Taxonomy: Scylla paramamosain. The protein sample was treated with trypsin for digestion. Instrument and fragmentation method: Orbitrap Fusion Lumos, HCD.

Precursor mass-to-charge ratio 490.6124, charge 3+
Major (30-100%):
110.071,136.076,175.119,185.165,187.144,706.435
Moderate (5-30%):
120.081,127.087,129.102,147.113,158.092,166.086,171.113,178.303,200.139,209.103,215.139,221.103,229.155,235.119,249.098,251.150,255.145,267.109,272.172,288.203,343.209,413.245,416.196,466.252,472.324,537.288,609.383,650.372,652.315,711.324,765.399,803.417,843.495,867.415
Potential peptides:
1. LVEEGVHPHAIIR (prob. 99%)
Calculated mass: 1468.8150 Da; Share of listed intensity explained: 46%; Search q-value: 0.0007; Protein: T-complex protein 1 subunit eta (O3P69_009881, A0AAW0SMD2); Precursor neutral mass: 1468.815 Da; Stretches of unproven order: L1-V6, A10-I11
Marked peaks:
175.119	y1+
288.203	y2+
472.324	y4+
609.383	y5+
706.435	y6+
843.495	y7+
158.092	y1-NH3+
185.165	a2+
209.103	int(HA)
235.119	int(HP)
110.071	imm. H